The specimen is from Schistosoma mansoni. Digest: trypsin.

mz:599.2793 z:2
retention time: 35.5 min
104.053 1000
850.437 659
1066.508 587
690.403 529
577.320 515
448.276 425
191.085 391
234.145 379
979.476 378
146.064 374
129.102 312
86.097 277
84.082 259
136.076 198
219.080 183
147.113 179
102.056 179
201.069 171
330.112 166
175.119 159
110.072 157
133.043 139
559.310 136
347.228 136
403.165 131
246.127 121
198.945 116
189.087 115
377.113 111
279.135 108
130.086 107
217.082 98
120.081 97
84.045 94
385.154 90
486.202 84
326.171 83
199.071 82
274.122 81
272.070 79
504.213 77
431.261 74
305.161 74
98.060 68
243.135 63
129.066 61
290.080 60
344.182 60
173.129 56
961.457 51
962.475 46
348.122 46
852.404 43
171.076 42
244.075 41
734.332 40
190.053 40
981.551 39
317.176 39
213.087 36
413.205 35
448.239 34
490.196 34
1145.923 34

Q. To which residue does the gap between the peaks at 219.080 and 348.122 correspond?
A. With a residue mass of 129.043, glutamate (E) matches the gap of 129.042.

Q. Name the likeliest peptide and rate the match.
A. MSEC(cam)IETLSK 99%

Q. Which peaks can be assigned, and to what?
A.
imm. E-H2O: 84.045
imm. K-NH3: 84.082
imm. L/I: 86.097
imm. E: 102.056
imm. M: 104.053
y1-H2O: 129.102
y1-NH3: 130.086
imm. C(cam): 133.043
y1: 147.113
internal SE-CO: 189.087
a2: 191.085
internal SE-H2O: 199.071
b2-H2O: 201.069
internal SE: 217.082
b2: 219.080
y2: 234.145
internal IE: 243.135
internal C(cam)I-CO: 246.127
internal EC(cam)-H2O: 272.070
internal C(cam)I: 274.122
internal EC(cam): 290.080
internal IET-H2O: 326.171
b3-H2O: 330.112
internal IET: 344.182
y3: 347.228
b3: 348.122
internal SEC(cam): 377.113
internal EC(cam)I-H2O: 385.154
internal EC(cam)I: 403.165
y4: 448.276
internal SEC(cam)I: 490.196
internal C(cam)IET: 504.213
y5-H2O: 559.310
y5: 577.320
y6: 690.403
y7: 850.437
y8-H2O: 961.457
y8: 979.476
y9: 1066.508

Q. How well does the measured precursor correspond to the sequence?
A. The error is +1.9 ppm, given a calculated m/z of 599.2781.